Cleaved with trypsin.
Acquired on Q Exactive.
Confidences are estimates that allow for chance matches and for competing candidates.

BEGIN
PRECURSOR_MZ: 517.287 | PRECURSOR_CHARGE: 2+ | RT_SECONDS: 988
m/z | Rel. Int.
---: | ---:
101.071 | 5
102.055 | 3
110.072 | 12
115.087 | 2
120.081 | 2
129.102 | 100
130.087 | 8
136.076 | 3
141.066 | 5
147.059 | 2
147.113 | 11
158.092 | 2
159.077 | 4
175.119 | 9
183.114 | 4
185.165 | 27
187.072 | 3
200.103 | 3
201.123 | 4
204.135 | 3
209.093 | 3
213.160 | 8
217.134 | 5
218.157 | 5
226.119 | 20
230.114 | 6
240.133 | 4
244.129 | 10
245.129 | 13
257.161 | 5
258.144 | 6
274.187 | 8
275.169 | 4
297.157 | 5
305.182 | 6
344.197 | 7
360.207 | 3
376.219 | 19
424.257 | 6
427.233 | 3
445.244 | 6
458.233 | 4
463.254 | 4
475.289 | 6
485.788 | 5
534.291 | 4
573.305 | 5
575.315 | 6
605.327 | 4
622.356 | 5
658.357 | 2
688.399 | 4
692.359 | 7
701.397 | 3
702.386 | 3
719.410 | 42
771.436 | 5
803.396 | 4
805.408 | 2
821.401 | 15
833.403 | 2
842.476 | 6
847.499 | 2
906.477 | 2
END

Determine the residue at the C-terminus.
Lysine (K).

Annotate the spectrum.
147.113 → y1 +K
275.169 → y2 +Q
376.219 → y3 +T
475.289 → y4 +V
622.356 → y5 +F
719.410 → y6 +P
360.207 → y6++
847.499 → y7 +K
424.257 → y7++
187.072 → b2 +AD
658.357 → b6
129.102 → y1-H2O
130.087 → y1-NH3
257.161 → y2-H2O
258.144 → y2-NH3
605.327 → y5-NH3
701.397 → y6-H2O
702.386 → y6-NH3
297.157 → b3-H2O
159.077 → a2
344.197 → internal PFV
445.244 → internal PFVT
573.305 → internal PFVTQ
101.071 → imm(Q)
120.081 → imm(F)

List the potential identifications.
ADKPFVTQK
How sure: 99%
Close rivals: none